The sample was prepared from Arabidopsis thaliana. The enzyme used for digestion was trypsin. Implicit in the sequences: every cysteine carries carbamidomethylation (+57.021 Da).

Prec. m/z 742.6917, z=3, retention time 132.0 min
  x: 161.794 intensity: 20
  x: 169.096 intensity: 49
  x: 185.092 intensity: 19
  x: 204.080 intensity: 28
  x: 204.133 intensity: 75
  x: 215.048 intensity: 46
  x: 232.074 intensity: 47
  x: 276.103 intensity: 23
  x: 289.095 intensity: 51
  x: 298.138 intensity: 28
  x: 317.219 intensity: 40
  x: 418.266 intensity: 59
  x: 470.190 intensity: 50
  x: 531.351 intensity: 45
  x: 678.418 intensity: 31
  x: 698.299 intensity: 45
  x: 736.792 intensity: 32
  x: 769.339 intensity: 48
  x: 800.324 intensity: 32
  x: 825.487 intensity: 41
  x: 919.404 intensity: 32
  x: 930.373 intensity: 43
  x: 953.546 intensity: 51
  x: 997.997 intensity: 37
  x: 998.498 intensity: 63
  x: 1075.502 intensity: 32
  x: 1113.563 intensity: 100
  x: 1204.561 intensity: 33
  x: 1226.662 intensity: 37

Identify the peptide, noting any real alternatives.
ACPAEGDVEALCQFFITIGK [confident, 99%]

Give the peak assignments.
y2 204.133, y3 317.219, y4 418.266, y5 531.351, y6 678.418, y7 825.487, y8 953.546, y10 1226.662, y18 2+ 997.997, b2 232.074, b8 800.324, a2 204.080, int(PA) 169.096, int(CQ) 289.095, int(PAE) 298.138, int(PAEGD) 470.190, y18 2+ isotope 998.498